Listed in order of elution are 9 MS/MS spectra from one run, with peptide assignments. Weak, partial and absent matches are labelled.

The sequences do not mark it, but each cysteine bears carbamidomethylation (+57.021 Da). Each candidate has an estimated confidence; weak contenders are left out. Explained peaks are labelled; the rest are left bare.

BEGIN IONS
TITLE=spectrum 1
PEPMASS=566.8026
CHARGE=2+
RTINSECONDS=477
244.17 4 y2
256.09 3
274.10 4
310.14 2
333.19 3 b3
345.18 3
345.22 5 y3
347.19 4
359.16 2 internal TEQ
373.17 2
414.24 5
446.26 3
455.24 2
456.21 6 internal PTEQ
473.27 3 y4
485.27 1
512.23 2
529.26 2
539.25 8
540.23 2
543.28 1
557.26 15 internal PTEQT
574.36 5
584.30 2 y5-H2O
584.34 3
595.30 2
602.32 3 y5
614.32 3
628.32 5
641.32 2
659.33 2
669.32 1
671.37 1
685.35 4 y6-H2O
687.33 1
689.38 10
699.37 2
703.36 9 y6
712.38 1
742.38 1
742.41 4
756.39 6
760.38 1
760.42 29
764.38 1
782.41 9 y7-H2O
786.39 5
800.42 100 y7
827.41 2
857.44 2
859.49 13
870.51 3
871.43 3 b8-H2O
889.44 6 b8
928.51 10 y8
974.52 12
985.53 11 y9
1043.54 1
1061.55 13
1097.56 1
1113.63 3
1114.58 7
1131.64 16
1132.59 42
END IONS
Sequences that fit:
* FGKPTEQTPK (confident, 99%)

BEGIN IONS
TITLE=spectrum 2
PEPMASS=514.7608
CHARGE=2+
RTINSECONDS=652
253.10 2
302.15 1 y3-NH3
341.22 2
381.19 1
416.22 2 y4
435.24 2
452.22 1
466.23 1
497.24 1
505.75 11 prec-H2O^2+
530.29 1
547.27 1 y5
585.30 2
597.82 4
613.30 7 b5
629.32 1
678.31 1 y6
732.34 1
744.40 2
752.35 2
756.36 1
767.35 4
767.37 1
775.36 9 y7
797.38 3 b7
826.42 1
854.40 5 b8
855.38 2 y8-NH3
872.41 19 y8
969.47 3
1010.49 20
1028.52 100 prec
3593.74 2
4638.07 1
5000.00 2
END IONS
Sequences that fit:
* RPPMMPSGR (confident, 99%)

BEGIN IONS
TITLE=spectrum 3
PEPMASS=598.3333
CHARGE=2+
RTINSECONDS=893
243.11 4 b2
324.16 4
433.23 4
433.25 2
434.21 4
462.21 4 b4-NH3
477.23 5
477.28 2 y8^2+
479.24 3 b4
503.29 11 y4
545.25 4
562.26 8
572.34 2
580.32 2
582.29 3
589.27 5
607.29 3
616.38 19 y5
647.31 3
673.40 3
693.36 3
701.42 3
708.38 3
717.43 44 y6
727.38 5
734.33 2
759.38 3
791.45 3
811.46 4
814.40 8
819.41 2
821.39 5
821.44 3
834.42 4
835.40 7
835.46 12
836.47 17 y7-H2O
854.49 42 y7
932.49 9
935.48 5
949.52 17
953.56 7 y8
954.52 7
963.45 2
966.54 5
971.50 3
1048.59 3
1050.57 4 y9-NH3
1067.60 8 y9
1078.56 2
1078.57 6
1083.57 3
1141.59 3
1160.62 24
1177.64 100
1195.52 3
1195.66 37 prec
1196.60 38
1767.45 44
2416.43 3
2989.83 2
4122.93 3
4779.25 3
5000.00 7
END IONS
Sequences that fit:
* QNVHTLTINR (confident, 99%)

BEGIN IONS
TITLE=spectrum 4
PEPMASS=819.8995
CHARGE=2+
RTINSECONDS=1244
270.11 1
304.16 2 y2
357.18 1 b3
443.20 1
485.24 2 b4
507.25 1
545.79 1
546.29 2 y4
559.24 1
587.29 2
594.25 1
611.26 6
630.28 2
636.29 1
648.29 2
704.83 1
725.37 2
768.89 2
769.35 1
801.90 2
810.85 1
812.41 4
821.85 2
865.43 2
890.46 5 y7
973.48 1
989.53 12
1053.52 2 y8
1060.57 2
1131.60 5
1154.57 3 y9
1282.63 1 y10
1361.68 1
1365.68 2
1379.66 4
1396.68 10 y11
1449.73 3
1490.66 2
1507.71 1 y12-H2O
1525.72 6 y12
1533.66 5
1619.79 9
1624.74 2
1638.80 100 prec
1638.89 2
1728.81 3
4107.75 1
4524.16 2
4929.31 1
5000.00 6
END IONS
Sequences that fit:
* IENQTYSEKIEER (confident, 99%)

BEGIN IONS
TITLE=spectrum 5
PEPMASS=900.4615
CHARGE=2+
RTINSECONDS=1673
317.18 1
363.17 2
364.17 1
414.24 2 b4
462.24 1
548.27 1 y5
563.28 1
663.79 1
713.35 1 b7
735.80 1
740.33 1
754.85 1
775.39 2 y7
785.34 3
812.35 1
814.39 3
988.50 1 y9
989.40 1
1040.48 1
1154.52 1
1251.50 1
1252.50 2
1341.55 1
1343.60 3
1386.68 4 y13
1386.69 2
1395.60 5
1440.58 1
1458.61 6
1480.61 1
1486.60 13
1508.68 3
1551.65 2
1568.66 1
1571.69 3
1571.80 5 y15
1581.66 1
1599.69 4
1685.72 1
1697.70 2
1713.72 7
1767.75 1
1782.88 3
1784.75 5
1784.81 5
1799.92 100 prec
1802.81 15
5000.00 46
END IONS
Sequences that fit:
* VEGKPSDVNVNINESAK (probable, 90%)

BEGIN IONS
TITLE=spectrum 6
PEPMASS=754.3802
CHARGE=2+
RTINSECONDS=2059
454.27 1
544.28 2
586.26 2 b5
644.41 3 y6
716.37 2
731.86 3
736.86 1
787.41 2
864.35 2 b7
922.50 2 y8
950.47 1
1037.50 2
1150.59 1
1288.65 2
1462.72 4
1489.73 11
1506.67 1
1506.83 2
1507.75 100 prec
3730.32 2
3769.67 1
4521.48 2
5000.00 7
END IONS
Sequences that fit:
* QREGDYDIVIGSR (possible, 60%)

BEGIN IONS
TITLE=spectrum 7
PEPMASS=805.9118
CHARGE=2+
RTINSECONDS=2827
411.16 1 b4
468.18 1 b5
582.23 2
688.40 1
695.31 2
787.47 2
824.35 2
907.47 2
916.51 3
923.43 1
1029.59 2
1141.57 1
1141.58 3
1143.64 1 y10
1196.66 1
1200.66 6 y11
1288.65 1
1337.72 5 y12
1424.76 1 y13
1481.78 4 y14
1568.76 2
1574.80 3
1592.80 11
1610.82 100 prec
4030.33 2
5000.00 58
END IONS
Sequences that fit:
* [Acetyl]-SGSHGTLEVNIVEAR (probable, 90%)

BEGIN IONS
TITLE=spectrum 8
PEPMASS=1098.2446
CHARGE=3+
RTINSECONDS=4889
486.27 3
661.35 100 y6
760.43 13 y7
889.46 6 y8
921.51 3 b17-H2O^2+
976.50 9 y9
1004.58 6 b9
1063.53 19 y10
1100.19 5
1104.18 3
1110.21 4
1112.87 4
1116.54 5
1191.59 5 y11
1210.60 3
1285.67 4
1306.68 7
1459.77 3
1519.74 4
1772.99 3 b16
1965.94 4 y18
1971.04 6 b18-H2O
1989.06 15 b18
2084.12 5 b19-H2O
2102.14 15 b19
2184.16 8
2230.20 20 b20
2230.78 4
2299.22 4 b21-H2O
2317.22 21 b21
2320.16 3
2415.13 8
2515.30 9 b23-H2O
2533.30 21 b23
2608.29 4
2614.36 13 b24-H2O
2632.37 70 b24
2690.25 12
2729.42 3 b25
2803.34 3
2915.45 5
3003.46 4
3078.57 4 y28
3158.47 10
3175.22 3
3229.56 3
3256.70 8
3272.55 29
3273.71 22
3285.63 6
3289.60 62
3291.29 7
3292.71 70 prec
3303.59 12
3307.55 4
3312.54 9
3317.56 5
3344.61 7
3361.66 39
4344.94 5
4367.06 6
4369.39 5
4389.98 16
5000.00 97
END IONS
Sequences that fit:
* TLPTIVHIEPIINETTSEIQSSEVPSTQTK (probable, 90%)

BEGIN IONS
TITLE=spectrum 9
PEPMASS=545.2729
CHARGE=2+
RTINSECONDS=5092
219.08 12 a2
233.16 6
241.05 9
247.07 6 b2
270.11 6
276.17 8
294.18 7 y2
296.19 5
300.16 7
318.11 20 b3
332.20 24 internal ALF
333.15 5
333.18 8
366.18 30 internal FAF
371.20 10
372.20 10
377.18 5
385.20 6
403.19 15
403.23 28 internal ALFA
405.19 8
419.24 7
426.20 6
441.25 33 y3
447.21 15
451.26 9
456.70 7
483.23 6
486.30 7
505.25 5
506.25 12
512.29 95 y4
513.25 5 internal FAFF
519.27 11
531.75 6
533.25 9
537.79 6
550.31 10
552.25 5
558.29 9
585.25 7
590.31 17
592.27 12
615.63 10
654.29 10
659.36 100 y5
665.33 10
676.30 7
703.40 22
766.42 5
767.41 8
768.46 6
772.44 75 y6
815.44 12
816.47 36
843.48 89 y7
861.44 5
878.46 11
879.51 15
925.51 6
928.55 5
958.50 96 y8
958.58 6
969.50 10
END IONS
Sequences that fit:
* MDALFAFFK (confident, 99%)

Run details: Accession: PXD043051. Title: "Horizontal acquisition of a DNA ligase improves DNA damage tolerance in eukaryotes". The origin of the sample is Adineta vaga. Sample conditions: material: whole animal soluble protein extract. The proteins were cleaved with trypsin. The instrument was timsTOF Pro.